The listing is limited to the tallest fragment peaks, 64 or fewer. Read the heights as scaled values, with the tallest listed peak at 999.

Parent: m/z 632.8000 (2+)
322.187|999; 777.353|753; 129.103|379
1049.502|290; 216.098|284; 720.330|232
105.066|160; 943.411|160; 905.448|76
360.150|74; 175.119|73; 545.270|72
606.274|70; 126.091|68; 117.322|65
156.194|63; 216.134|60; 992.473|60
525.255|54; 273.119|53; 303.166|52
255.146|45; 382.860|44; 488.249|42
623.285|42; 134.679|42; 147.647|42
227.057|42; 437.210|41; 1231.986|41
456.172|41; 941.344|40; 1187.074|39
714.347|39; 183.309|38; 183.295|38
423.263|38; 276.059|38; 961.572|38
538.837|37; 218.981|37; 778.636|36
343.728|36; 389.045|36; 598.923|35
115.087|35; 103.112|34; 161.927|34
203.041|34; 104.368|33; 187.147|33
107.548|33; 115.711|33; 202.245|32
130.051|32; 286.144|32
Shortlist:
- SQGSKGPGEDFR [0.99]
Mods: none
Theoretical neutral mass: 1263.5844 Da
Error: +0.8 ppm
Share of listed intensity explained: 62%
Cleavages seen: 9 of 11
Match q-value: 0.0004
From protein: Prostaglandin-H2 D-isomerase (PTGDS, P41222)
Position in protein: 133-144
Protein's organism: Homo sapiens
Order taken from the database: S1-Q2, G8-E9
Peak identities:
322.187|999 y2; 777.353|753 y7; 129.103|379 unassigned
1049.502|290 y10; 216.098|284 b2; 720.330|232 y6
105.066|160 unassigned; 943.411|160 b10; 905.448|76 y8
360.150|74 b4; 175.119|73 y1; 545.270|72 b6
606.274|70 unassigned; 126.091|68 unassigned; 117.322|65 unassigned
156.194|63 unassigned; 216.134|60 internal-SK; 992.473|60 y9
525.255|54 y10^2; 273.119|53 b3; 303.166|52 unassigned
255.146|45 unassigned; 382.860|44 unassigned; 488.249|42 b5
623.285|42 y5; 134.679|42 unassigned; 147.647|42 unassigned
227.057|42 unassigned; 437.210|41 y3; 1231.986|41 unassigned
456.172|41 unassigned; 941.344|40 unassigned; 1187.074|39 unassigned
714.347|39 unassigned; 183.309|38 unassigned; 183.295|38 unassigned
423.263|38 unassigned; 276.059|38 unassigned; 961.572|38 unassigned
538.837|37 unassigned; 218.981|37 unassigned; 778.636|36 unassigned
343.728|36 unassigned; 389.045|36 unassigned; 598.923|35 unassigned
115.087|35 unassigned; 103.112|34 unassigned; 161.927|34 unassigned
203.041|34 unassigned; 104.368|33 unassigned; 187.147|33 unassigned
107.548|33 unassigned; 115.711|33 unassigned; 202.245|32 unassigned
130.051|32 unassigned; 286.144|32 unassigned

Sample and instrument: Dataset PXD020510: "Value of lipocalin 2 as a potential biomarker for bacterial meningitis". Taxon: Homo sapiens. Conditions of this sample: material: cerebrospinal fluid. The protease used was trypsin. Acquired on Q Exactive HF.